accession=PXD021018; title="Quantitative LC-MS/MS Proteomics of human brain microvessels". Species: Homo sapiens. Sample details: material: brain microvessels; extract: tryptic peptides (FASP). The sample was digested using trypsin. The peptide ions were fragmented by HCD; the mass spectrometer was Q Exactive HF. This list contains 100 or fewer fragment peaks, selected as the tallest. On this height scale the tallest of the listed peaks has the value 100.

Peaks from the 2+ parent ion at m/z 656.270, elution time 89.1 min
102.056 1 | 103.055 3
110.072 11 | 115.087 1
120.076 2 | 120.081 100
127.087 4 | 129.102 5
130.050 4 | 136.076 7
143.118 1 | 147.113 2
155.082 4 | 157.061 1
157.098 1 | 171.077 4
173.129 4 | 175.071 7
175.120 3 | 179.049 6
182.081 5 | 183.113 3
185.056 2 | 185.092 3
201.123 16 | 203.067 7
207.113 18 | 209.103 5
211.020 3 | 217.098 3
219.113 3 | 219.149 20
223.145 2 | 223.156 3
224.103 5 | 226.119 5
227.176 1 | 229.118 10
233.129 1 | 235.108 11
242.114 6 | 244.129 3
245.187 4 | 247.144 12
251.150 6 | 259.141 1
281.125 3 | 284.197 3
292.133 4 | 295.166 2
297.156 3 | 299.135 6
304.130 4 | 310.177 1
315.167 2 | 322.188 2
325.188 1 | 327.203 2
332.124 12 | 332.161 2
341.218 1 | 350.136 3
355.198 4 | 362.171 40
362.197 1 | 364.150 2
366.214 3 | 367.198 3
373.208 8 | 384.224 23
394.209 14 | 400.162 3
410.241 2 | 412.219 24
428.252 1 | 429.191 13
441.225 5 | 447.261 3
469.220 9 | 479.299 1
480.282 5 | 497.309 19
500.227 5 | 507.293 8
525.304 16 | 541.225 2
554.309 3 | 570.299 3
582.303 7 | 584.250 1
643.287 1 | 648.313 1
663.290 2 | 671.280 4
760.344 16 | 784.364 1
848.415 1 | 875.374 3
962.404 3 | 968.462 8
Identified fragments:
179.049,y1
292.133,y2
429.191,y3
500.227,y4
663.290,y5
760.344,y6
875.374,y7
962.404,y8
203.067,b2
350.136,b3
185.056,b2-H2O
332.124,b3-H2O
175.071,a2
322.188,AHI internal
332.161,PYA internal
469.220,PYAH internal
582.303,PYAHI internal
110.072,H immonium
120.081,F immonium
136.076,Y immonium
Candidate: DSFSDPYAHIC(cam)
Match probability: 99%
Alternative assignments: none found
Chemical formula: C57H78N14O20S
Share of listed intensity explained: 34%
Bonds covered: 9 of 10
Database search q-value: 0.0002
Species: Homo sapiens
Measured neutral mass: 1310.525 Da
Peptide ends: one end was not made by the enzyme
Order not shown by the fragments: D1-S2